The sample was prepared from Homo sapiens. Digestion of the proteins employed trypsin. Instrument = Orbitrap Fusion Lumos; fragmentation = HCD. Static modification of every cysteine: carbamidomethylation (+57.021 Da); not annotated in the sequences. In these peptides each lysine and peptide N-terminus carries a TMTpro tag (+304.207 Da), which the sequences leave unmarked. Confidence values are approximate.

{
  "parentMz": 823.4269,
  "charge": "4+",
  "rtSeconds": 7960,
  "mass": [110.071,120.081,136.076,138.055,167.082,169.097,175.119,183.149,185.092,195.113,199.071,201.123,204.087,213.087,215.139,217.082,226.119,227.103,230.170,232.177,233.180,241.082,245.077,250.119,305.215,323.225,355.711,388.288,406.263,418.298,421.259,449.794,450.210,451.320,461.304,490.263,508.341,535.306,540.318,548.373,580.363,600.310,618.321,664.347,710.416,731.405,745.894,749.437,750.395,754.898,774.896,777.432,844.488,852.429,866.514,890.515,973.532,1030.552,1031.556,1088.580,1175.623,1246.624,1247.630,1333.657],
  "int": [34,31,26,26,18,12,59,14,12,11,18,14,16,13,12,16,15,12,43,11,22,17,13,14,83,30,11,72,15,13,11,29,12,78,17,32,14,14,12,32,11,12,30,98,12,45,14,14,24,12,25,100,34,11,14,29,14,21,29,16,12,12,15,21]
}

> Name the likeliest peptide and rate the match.
TEELIES(+79.97)PKLESSEGEIIQTVDR
How sure: 98%

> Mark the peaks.
175.119 y1, 195.113 y3^2, 305.215 intact tag, 406.263 b1, 490.263 y4, 535.306 b2, 600.310 y5-18, 618.321 y5, 664.347 b3, 731.405 y6, 749.437 a4, 777.432 b4, 844.488 y7, 890.515 b5, 973.532 y8, 1030.552 y9, 1088.580 b7-98, 1246.624 y11, 1247.630 y11+i, 1333.657 y12

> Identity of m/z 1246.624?
That's y11 at m/z 1246.624, in other words the last 11 residues (SEGEIIQTVDR), charge 1+.